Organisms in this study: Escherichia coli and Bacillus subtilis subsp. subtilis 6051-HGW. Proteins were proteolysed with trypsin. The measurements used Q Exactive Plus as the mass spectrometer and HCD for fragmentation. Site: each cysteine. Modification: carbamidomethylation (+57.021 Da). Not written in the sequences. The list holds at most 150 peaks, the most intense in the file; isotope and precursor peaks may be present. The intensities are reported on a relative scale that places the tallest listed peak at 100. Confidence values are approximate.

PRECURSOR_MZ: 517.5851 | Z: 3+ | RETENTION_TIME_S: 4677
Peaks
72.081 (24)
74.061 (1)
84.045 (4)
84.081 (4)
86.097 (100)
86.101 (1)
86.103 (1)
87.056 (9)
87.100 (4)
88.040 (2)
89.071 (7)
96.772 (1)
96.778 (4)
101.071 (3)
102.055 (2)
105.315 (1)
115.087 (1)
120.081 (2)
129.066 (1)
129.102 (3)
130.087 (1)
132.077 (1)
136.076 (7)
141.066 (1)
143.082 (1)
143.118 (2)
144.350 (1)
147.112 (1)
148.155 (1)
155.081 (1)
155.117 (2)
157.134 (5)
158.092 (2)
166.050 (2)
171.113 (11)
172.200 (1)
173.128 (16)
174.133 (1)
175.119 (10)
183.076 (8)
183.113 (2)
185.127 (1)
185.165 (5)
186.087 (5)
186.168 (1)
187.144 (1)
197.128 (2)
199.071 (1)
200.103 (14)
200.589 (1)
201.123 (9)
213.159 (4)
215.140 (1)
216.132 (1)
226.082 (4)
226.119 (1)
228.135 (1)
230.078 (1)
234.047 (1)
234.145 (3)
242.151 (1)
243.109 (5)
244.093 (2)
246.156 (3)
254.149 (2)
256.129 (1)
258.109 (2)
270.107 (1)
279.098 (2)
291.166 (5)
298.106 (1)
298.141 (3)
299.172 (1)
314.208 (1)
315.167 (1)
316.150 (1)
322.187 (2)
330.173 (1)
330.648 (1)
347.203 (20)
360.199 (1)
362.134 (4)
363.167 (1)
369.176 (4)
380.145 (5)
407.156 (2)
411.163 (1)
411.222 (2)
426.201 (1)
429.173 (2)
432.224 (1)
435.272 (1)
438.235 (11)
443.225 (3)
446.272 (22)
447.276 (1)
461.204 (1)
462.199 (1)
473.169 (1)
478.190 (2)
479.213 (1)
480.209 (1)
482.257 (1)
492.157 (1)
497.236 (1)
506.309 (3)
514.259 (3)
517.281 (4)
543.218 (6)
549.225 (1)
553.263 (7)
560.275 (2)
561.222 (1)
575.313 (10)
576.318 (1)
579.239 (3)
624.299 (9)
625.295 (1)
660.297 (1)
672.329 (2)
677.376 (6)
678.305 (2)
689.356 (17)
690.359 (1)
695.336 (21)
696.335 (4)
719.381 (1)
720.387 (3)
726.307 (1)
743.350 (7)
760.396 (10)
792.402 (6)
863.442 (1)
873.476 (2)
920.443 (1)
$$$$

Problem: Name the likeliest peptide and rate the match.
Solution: SLNQANDIAADFGSK - 99%

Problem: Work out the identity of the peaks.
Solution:
86.097: Imm-L/I
695.336: y7
173.128: a2
438.235: y4
201.123: b2
87.056: Imm-N
624.299: y6
553.263: y5
291.166: y3
84.045: Imm-Q-NH3
84.081: Imm-K-NH3
696.335: y7 13C
298.141: b3-NH3
443.225: b4
234.145: y2
514.259: b5
101.071: Imm-Q
129.102: y1-H2O
183.113: b2-H2O
678.305: y7-NH3
429.173: internal QAND
407.156: internal DFGS
258.109: internal AAD
120.081: Imm-F
88.040: Imm-D
147.112: y1
130.087: y1-NH3
726.307: b7-NH3
74.061: y1(2+)
497.236: b5-NH3
315.167: b3
426.201: b4-NH3
216.132: y2-H2O
174.133: a2 13C
Another precursor seems to contribute: AQYDTVLANEVTAR/3 at m/z 517.60, with y1 175.119, b2 200.103, y2 246.156, y3 347.203, b3 363.167, y4 446.272, b4 478.190, y5 575.313, b5 579.239, y6 689.356, y7 760.396, y8 873.476